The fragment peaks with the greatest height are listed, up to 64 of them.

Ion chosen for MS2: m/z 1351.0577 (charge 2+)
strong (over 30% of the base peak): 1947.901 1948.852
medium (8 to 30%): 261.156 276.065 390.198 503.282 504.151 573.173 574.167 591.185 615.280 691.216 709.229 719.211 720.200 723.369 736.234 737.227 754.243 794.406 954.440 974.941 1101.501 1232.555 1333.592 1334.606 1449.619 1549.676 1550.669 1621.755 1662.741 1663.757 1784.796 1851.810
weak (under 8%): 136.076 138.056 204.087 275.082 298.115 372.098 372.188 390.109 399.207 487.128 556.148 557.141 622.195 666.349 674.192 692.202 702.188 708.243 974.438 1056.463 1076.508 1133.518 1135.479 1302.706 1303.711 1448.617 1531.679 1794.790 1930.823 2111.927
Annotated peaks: 261.156 y_3, 390.198 y_4, 503.282 y_5, 666.349 y_6, 723.369 y_7, 794.406 y_8, 954.440 y_9, 1101.501 y_10, 1232.555 y_11, 1333.592 y_12, 1448.617 y_13, 1549.676 y_14, 1662.741 y_15, 1947.901 y_18, 974.438 y_18++, 276.065 b_2, 390.109 b_3, 504.151 b_4, 591.185 b_5, 754.243 b_6, 372.188 y_4-H2O, 1531.679 y_14-H2O, 1930.823 y_18-NH3, 372.098 b_3-H2O, 487.128 b_4-NH3, 573.173 b_5-H2O, 574.167 b_5-NH3, 736.234 b_6-H2O, 737.227 b_6-NH3, 275.082 C[+57.0215]N internal, 399.207 PGMI internal, 615.280 PGMITD internal, 136.076 immonium Y, 1334.606 y_12 isotope, 1449.619 y_13 isotope, 1550.669 y_14 isotope, 1663.757 y_15 isotope
Proposed sequence: DC[+57.0215]NNSYPGMITDTMFC[+57.0215]AGYLEGGK
How sure: 99%
Modifications: carbamidomethylation on C2 and carbamidomethylation on C16
Formula: C113H169N29O40S4
Calculated monoisotopic mass: 2700.0964 Da
Error: +1.6 ppm
Backbone bonds with an ion: 18 of 23
Species: Danio rerio

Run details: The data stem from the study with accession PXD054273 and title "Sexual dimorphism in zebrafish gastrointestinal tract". Source organism: Danio rerio. Experimental condition: material: gastrointestinal tract. Protease: trypsin. The mass spectrometer used was Q Exactive HF, with HCD as the fragmentation method.